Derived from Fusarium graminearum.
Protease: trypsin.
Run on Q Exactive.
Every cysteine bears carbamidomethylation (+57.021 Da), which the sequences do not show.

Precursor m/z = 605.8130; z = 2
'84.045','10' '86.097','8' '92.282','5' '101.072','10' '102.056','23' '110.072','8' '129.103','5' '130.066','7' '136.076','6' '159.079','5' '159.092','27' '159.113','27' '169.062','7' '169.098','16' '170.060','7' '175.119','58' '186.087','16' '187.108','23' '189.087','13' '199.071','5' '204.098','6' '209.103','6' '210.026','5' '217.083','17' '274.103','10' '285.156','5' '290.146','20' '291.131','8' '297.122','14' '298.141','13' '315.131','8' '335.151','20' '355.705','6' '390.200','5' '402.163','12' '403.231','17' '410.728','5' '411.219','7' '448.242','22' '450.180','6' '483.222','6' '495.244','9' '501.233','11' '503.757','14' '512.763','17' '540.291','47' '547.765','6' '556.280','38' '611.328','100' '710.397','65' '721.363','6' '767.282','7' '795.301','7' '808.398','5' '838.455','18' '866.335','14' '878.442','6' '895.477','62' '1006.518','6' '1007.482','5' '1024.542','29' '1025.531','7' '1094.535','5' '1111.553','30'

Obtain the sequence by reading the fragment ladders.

With m/z 605.8130 and charge 2+, the precursor has a neutral mass of 1209.611 Da.

y ions: C-terminus first, starting mass water plus a proton (19.018):
y1 175.119: +156.101 = R
y2 290.146: +115.027 = D
y3 403.231: +113.085 = L/I
y4 540.291: +137.060 = H
y5 611.328: +71.037 = A
y6 710.397: +99.069 = V
y7 838.455: +128.058 = Q
y8 895.477: +57.022 = G
y10 1111.553: +216.076 = a gap consistent with D + T, or E + S
Difference between MH+ and the last y ion: 99.07 = V

Beginning at a proton (1.007), read the b ions from the N-terminus:
b2 187.108: +186.101 = a gap consistent with S + V
b? 501.233: +314.125 = a gap consistent with Q + W
b? 808.398: +307.165 = an unresolved gap
Between the last b ion and the whole peptide (MH+ - H2O): 384.21 = an unresolved gap

Across the two ladders, b 187.108 to the complement of y 1111.553: 87.04 = S
Across the two ladders, b 187.108 to the complement of y 895.477: 129.04 = E

Match: VSEGQVAHIDR, calculated mass 1209.610 Da. Telling L from I takes more than these masses.

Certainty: 99%
Peak assignments: 611.328 is y5, 710.397 is y6, 895.477 is y8, 175.119 is y1, 540.291 is y4, 556.280 is y10(2+), 1111.553 is y10, 159.113 is a2, 187.108 is b2, 102.056 is immonium E, 448.242 is y8(2+), 290.146 is y2, 838.455 is y7, 217.083 is internal SE, 512.763 is y9(2+), 403.231 is y3, 169.098 is b2-H2O, 186.087 is internal GQ, 503.757 is y9-H2O(2+), 297.122 is internal EGQ-H2O, 189.087 is internal SE-CO, 298.141 is b3-H2O, 402.163 is internal SEGQ, 501.233 is b5, 84.045 is immonium E-H2O, 101.072 is immonium Q, 274.103 is internal SEG, 315.131 is internal EGQ, 110.072 is immonium H, 86.097 is immonium L/I, 411.219 is y7-NH3(2+), 355.705 is y6(2+), 1006.518 is y9-H2O, 209.103 is internal AH, 547.765 is y10-NH3(2+), 483.222 is b5-H2O, 199.071 is internal SE-H2O, 1094.535 is y10-NH3, 285.156 is internal GQV, 410.728 is y7-H2O(2+), 808.398 is b8